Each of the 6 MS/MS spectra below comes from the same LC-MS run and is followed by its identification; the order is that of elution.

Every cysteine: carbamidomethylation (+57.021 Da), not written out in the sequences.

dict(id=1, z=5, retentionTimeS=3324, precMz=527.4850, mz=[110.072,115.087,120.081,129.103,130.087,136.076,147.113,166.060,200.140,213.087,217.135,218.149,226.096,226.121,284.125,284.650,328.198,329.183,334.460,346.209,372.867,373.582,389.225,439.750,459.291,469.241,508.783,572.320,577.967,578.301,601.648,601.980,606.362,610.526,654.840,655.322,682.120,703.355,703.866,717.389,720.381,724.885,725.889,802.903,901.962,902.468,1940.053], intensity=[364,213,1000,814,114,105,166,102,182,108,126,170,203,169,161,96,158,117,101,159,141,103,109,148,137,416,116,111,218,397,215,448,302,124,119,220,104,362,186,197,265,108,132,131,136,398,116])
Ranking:
1) AKNEDVIHKYHLPADAPQFIQAK: 90%
Backbone bonds with an ion: 9 of 22 | Observed mass: 2632.389 Da | Order not fixed by the main ion series: A1-K2, N3-L12, P13-D15, P17-Q18
Annotation: 110.07 imm(H), 120.08 imm(F), 129.10 y1-18, 130.09 y1-17, 136.08 imm(Y), 147.11 y1, 200.14 b2, 218.15 y2, 284.13 int. PAD, 328.20 y3-18, 329.18 y3-17, 346.21 y3, 459.29 y4, 577.97 b15^3, 578.30 b15^3+i, 601.65 b16^3, 601.98 b16^3+i, 606.36 y5, 717.39 y6-17, 724.89 b12^2, 901.96 b16^2

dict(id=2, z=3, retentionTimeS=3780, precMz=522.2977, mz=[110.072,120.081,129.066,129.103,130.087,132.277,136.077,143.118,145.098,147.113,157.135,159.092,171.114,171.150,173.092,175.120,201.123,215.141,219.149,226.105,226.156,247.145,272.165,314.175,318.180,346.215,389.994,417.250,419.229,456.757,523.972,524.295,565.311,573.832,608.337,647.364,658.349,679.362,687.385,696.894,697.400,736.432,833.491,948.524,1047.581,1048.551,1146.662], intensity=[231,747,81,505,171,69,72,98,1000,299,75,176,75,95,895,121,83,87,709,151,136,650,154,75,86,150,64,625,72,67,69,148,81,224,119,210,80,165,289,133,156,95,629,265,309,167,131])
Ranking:
1) TAVFVVDPKQSFVK: 99%
Backbone bonds with an ion: 9 of 13 | Observed mass: 1563.871 Da | Order not fixed by the main ion series: T1-A2, Q10-V13
Annotation: 120.08 imm(F), 129.10 y1-18, 130.09 y1-17, 143.12 int. AV-28, 145.10 a2, 147.11 y1, 171.11 int. AV, 173.09 b2, 219.15 int. VF-28, 226.16 int. PK, 247.15 int. VF, 272.17 b3, 318.18 int. AVF, 346.22 int. VFV, 417.25 y7^2, 419.23 b4, 524.30 y9^2, 565.31 y10-17^2, 573.83 y10^2, 608.34 y5, 647.36 y11^2, 687.39 int. PKQSFV, 696.89 y12^2, 697.40 y12^2+i, 736.43 y6, 833.49 y7, 948.52 y8, 1047.58 y9, 1146.66 y10

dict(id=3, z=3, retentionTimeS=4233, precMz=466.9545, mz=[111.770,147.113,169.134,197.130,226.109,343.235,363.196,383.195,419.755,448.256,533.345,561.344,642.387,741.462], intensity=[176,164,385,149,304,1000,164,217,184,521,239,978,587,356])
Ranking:
1) KGYVLPVDAIPVK: 99%
Backbone bonds with an ion: 6 of 12 | Observed mass: 1397.842 Da | Order not fixed by the main ion series: K1-V4, D8-I10, P11-V12
Annotation: 147.11 y1, 169.13 int. PV-28, 197.13 int. PV, 343.24 y3, 383.20 int. PVDA, 419.76 y8^2, 448.26 b4, 533.35 a5, 561.34 b5, 642.39 y6, 741.46 y7

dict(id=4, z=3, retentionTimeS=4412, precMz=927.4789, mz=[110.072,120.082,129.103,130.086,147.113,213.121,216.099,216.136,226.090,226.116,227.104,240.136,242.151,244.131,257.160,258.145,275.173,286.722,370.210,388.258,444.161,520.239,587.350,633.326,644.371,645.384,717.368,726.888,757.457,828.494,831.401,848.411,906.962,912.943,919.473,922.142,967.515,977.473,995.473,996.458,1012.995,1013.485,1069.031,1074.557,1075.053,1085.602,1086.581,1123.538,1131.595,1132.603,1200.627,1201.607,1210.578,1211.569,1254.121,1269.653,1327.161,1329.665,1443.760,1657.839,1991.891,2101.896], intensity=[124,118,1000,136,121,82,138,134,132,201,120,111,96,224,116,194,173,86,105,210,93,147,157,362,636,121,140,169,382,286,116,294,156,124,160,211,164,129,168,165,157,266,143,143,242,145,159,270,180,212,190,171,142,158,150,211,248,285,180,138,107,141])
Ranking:
1) KDFEISQFQSKIEDEQALGAQLQK: 99%
Backbone bonds with an ion: 18 of 23 | Observed mass: 2779.415 Da | Order not fixed by the main ion series: K1-D2, F3-E4, S6-Q7, K11-I12, A20-Q21
Annotation: 120.08 imm(F), 129.10 y1-18, 130.09 y1-17, 147.11 y1, 216.10 int. SQ, 216.14 a2, 226.12 b2-18, 227.10 b2-17, 242.15 int. QL, 244.13 b2, 257.16 y2-18, 258.15 y2-17, 275.17 y2, 370.21 int. QLQ, 388.26 y3, 520.24 b4, 587.35 y5, 633.33 b5, 644.37 y6, 717.37 b12-18^2, 757.46 y7, 828.49 y8, 831.40 b7-17, 848.41 b7, 912.94 b15^2, 977.47 b8-18, 995.47 b8, 1069.03 b18^2, 1074.56 y19^2, 1075.05 y19^2+i, 1085.60 y10, 1123.54 b9, 1200.63 y11, 1210.58 b10, 1329.67 y12

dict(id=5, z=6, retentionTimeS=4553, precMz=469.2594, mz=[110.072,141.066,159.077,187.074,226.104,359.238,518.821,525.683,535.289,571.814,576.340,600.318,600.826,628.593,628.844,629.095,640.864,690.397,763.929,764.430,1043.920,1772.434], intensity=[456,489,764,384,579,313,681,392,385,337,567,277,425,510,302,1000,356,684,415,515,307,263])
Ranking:
1) IGELNFHKAHHFVEDVARHLTLAR: 90%
Backbone bonds with an ion: 6 of 23 | Observed mass: 2809.513 Da | Order not fixed by the main ion series: I1-H11, V16-T21, L22-R24
Annotation: 110.07 imm(H), 359.24 y3, 518.82 y9^2, 576.34 y10^2, 640.86 y11^2, 690.40 y12^2, 763.93 y13^2, 764.43 y13^2+i

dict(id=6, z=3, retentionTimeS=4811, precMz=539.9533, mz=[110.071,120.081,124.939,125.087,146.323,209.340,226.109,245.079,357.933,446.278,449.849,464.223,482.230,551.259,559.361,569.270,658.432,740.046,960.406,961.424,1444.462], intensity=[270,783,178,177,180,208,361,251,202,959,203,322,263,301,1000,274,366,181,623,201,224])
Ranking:
1) HSGSISFDEVISIAR: 90%
Backbone bonds with an ion: 5 of 14 | Observed mass: 1616.838 Da | Order not fixed by the main ion series: H1-I5, F7-E9, S12-R15
Annotation: 110.07 imm(H), 120.08 imm(F), 245.08 int. DE, 446.28 y4, 464.22 b5-18, 482.23 b5, 551.26 b6-18, 559.36 y5, 569.27 b6, 658.43 y6, 960.41 b9

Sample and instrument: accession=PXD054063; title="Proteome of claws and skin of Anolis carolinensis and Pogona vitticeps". Species in the dataset: Anolis carolinensis and Pogona vitticeps. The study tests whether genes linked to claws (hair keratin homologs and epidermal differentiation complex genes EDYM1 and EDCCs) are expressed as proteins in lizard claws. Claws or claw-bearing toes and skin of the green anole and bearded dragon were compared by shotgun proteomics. Sample details: material: back skin. Protein digestion was performed with trypsin. The instrument was Orbitrap Exploris 480, and the fragmentation method was HCD.